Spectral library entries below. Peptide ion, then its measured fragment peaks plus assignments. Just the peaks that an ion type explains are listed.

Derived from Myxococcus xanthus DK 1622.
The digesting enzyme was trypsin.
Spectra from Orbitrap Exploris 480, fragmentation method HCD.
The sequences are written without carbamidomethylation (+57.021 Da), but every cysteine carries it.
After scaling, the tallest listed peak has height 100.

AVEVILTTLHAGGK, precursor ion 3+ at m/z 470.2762
784.43 <100> (y8)
897.52 <78> (y9)
683.38 <41> (y7)
449.26 <33> (y9 2+)
300.16 <30> (b3)
342.20 <27> (y7 2+)
1010.60 <27> (y10)
392.72 <22> (y8 2+)
505.80 <22> (y10 2+)
582.34 <20> (y6)
332.19 <20> (y4)
496.80 <13> (y10-H2O 2+)
610.86 <11> (y12-H2O 2+)
619.86 <9> (y12 2+)
261.16 <8> (y3)
766.43 <8> (y8-H2O)
555.34 <8> (y11 2+)
879.51 <7> (y9-H2O)
440.26 <7> (y9-H2O 2+)
453.24 <6> (TTLH internal)
383.72 <6> (y8-H2O 2+)
399.23 <5> (b4)
Match confidence: 0.99

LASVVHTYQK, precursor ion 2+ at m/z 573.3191
961.51 <100> (y8)
481.26 <76> (y8 2+)
676.34 <74> (y5)
775.41 <72> (y6)
516.78 <52> (y9 2+)
539.28 <36> (y4)
254.15 <34> (b3-H2O)
1032.55 <30> (y9)
272.16 <30> (b3)
874.48 <25> (y7)
564.32 <22> (precursor-H2O 2+)
438.24 <21> (y3)
353.22 <20> (b4-H2O)
564.80 <19> (precursor-NH3 2+)
388.21 <18> (y6 2+)
258.14 <18> (y2-NH3)
472.25 <12> (y8-H2O 2+)
371.23 <11> (b4)
437.74 <11> (y7 2+)
275.17 <10> (y2)
343.23 <10> (a4)
943.50 <10> (y8-H2O)
658.33 <10> (y5-H2O)
944.49 <9> (y8-NH3)
507.77 <8> (y9-H2O 2+)
757.40 <8> (y6-H2O)
338.67 <7> (y5 2+)
607.36 <6> (b6)
871.47 <6> (b8)
853.46 <6> (b8-H2O)
257.16 <6> (y2-H2O)
530.23 <6> (HTYQ internal)
708.40 <5> (b7)
1014.53 <5> (y9-H2O)
357.21 <5> (ASVV internal)
Match confidence: 0.99

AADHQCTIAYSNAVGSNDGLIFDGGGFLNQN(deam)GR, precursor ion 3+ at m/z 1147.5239
1282.58 <100> (y12)
1020.49 <51> (y10)
702.31 <48> (b13 2+)
1395.66 <47> (y13)
1135.51 <45> (y11)
1131.49 <37> (b10)
968.42 <37> (b9)
589.27 <36> (y5)
1502.67 <34> (b14)
897.39 <30> (b8)
1938.89 <30> (y19)
1403.60 <23> (b13)
347.17 <23> (y3)
963.47 <22> (y9)
1019.47 <21> (y20 2+)
1565.78 <17> (y15)
966.91 <11> (b19 2+)
475.23 <11> (y4)
1218.52 <10> (b11)
Match confidence: 0.90